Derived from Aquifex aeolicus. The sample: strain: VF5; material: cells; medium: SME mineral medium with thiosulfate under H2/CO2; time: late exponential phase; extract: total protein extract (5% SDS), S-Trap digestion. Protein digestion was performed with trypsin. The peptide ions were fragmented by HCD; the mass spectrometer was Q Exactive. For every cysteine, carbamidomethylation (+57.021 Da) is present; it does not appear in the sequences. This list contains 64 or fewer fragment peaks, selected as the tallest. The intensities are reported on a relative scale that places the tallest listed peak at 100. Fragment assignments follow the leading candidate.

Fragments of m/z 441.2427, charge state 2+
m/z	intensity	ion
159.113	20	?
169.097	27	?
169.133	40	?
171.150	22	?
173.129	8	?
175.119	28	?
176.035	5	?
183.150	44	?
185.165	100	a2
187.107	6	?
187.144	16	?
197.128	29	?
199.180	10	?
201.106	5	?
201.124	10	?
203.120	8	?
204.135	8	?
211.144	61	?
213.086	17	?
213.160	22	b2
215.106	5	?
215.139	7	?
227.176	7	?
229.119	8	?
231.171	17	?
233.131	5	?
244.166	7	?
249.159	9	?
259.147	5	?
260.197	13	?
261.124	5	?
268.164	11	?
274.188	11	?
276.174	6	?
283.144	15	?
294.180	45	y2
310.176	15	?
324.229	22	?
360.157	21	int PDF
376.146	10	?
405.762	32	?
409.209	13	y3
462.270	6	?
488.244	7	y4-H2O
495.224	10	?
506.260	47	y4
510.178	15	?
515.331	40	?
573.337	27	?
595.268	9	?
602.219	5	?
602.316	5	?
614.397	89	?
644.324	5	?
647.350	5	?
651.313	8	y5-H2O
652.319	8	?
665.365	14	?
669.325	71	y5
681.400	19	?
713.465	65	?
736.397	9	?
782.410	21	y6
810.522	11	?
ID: VIYPDFK
Certainty: 0.99
Other possibilities: nothing close
Modifications: none | Elemental formula: C44H64N8O11 | Theoretical neutral mass: 880.4695 Da | Mass error: +1.6 ppm | Share of listed intensity explained: 28% | Cleavages seen: 5 of 6 | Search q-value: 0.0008 | Source protein: GTPase HflX (hflX, O67743) | Location: 239-245 | Stretches of unproven order: F6-K7